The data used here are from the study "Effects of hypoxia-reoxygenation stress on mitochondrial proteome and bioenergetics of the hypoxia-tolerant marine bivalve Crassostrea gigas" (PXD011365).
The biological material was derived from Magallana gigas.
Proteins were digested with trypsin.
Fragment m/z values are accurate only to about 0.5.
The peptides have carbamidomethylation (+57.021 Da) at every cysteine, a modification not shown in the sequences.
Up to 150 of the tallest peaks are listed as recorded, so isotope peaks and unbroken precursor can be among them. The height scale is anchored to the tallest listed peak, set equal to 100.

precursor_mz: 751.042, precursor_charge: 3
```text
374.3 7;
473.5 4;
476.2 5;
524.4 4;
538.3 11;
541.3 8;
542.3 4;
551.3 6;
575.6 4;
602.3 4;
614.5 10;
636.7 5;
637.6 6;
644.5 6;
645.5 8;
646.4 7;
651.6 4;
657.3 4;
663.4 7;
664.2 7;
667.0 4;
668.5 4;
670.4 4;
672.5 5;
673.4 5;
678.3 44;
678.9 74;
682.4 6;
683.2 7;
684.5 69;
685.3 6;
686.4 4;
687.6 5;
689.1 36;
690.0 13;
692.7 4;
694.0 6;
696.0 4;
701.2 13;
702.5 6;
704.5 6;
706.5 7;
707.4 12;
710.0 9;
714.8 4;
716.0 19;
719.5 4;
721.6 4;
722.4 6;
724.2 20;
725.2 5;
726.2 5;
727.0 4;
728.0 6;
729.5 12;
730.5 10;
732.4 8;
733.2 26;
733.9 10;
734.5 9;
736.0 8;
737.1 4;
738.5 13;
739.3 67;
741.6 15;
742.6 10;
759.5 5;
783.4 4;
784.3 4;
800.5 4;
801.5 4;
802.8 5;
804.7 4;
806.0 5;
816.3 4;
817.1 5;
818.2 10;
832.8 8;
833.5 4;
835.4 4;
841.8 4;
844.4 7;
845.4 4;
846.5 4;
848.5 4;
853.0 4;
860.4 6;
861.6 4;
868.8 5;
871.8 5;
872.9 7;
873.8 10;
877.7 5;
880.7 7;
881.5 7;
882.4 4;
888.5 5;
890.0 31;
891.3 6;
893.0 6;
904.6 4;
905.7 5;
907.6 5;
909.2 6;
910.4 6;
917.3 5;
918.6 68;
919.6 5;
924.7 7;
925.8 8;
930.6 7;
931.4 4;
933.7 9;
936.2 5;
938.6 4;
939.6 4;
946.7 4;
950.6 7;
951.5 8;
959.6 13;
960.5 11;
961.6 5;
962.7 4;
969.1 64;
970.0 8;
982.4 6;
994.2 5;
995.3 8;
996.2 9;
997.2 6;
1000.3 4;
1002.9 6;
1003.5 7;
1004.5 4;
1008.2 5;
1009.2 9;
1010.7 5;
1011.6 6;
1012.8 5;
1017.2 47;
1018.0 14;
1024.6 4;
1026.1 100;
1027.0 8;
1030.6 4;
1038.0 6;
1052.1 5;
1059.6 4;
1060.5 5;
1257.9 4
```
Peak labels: 374.3 y3 +NLK; 818.2 y7; 1059.6 y9 +LK; 645.5 y11++ +TE; 710.0 y12++ +E; 832.8 y14++ +M(+15.99)V; 890.0 y15++ +N; 918.6 y16++ +G; 969.1 y17++ +T; 1026.1 y18++ +N; 684.5 y18+++; 734.5 b7; 1017.2 y18-H2O++
Rank 1: SLNTGNM(+15.99)VETELKDLTDNLK, probability 99%
Modified residues: oxidation on M7
Formula: C93H159N25O37S
Intensity explained: 29%
Stretches of unproven order: S1-L2, T10-E11, L12-K13, D14-D17, N18-K20